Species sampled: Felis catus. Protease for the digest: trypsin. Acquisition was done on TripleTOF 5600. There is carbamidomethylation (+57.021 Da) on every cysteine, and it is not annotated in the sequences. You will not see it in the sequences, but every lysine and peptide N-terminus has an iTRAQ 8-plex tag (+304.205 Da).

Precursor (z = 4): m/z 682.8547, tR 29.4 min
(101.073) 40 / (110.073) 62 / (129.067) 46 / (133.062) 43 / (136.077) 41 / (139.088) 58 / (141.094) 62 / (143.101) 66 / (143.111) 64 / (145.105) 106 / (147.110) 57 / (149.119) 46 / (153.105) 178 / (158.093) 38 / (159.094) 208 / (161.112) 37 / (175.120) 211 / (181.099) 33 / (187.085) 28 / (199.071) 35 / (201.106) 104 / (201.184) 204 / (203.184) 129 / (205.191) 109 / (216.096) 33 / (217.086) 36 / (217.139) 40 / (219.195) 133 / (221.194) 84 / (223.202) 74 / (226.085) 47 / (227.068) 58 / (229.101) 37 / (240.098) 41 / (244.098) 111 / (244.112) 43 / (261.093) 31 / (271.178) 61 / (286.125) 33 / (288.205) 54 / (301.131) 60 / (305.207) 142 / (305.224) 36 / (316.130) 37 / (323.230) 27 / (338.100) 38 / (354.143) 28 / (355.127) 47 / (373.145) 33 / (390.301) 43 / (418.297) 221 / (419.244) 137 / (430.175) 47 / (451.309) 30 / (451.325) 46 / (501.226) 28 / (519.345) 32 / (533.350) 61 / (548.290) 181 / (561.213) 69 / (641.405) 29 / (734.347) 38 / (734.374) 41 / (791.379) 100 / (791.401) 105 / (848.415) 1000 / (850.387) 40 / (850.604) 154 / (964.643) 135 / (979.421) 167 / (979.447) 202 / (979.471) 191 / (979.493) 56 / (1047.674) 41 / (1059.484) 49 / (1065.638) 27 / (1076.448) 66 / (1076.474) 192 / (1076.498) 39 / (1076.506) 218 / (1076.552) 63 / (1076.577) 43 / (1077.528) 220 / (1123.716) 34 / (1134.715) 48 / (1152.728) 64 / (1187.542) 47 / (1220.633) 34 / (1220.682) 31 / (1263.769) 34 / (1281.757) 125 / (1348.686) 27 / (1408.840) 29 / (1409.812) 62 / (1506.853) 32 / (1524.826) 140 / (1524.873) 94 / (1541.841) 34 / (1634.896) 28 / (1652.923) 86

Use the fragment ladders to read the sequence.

The precursor at m/z 682.8547, charge 4+, has a neutral mass of 2727.390 Da.

The y ladder begins at 19.018 (water plus a proton) and is read from the C-terminus:
y1 175.120: +156.102 = R
y2 288.205: +113.085 = L/I
y3 419.244: +131.039 = M
y4 548.290: +129.046 = E
y5 734.374: +186.084 = W
y6 791.379: +57.005 = G
y7 848.415: +57.036 = G
y8 979.447: +131.032 = M
y9 1076.498: +97.051 = P
From the last y ion up to MH+: 1651.90 = an unresolved gap

b ions, from the N-terminus, starting at a proton (1.007):
b1 418.297: +417.290 = L/I with the terminal +304.21
b2 850.604: +432.307 = K(+304.21)
b3 964.643: +114.039 = N
b5 1152.728: +188.085 = a gap, perhaps S + T
b6 1281.757: +129.029 = E
b7 1409.812: +128.055 = Q
b8 1524.826: +115.014 = D

b 1524.826 plus y 1076.498 differs from the neutral mass plus two protons by 128.08 = Q

Reading, N- to C-terminus: LKN{188.085}EQDQPMGGWEMLR (unresolved stretches are given as masses). L = Leu or Ile.

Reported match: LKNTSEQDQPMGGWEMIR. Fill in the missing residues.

188.085 = TS (calculated 188.080)
The peptide's calculated mass is 2727.393 Da.

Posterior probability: 99%
Peak assignments:
* 175.120 = y1 +R
* 288.205 = y2 +I
* 419.244 = y3 +M
* 548.290 = y4 +E
* 734.374 = y5 +W
* 791.379 = y6 +G
* 848.415 = y7 +G
* 979.447 = y8 +M
* 1076.498 = y9 +P
* 418.297 = b1 +L
* 850.604 = b2 +K
* 964.643 = b3 +N
* 533.350 = b4++ +T
* 1152.728 = b5 +S
* 1281.757 = b6 +E
* 1409.812 = b7 +Q
* 1524.826 = b8 +D
* 1652.923 = b9 +Q
* 158.093 = y1-NH3
* 271.178 = y2-NH3
* 1059.484 = y9-NH3
* 1187.542 = y10-NH3
* 1047.674 = b4-H2O
* 1134.715 = b5-H2O
* 1263.769 = b6-H2O
* 1506.853 = b8-H2O
* 1634.896 = b9-H2O
* 390.301 = a1
* 201.106 = internal-PM-CO
* 216.096 = internal-NT
* 229.101 = internal-PM
* 261.093 = internal-EM
* 286.125 = internal-PMG
* 301.131 = internal-GGW
* 316.130 = internal-WE
* 430.175 = internal-GGWE
* 159.094 = W immonium